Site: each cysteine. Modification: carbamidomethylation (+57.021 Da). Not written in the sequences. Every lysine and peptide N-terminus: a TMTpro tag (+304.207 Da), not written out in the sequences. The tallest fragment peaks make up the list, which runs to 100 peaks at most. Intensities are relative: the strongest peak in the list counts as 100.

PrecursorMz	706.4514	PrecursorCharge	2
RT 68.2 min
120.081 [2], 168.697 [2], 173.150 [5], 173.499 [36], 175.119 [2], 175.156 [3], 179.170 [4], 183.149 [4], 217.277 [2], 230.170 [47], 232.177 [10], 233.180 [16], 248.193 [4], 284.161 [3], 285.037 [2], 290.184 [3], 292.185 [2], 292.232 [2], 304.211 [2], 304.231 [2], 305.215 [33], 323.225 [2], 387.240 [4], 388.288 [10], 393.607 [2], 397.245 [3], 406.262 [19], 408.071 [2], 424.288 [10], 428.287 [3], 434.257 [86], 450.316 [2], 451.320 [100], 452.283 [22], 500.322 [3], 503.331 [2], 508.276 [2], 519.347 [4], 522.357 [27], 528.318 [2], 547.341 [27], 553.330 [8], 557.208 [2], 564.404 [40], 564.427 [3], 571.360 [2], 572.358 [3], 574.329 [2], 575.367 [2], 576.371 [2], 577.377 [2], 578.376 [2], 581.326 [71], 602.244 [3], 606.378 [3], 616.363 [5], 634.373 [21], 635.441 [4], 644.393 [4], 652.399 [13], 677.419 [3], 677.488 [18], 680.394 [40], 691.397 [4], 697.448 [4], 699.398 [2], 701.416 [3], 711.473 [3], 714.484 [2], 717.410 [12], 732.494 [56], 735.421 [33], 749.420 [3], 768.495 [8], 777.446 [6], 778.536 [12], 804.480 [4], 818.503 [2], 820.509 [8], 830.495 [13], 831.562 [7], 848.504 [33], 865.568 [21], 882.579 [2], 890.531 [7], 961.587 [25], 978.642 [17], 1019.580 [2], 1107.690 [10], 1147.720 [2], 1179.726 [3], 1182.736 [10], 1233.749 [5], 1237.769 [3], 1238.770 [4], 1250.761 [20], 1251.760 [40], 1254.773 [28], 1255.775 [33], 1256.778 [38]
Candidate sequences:
* ELSTLLK - 75%
* EISTLLK - 20%
Interpreted peaks for the first candidate:
- 305.215: intact tag
- 406.262: a1
- 434.257: b1
- 451.320: y1
- 519.347: a2
- 547.341: b2
- 564.404: y2
- 606.378: a3
- 616.363: b3-H2O
- 634.373: b3
- 677.488: y3
- 697.448: p-H2O(2+)
- 717.410: b4-H2O
- 735.421: b4
- 778.536: y4
- 820.509: a5
- 830.495: b5-H2O
- 848.504: b5
- 865.568: y5
- 961.587: b6

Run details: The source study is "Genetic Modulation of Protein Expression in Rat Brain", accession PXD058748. Sampled organism(s): Rattus norvegicus. Experimental condition: material: whole brain. Enzyme used for proteolysis: trypsin. Tandem mass spectra were obtained on Orbitrap Fusion by means of HCD fragmentation.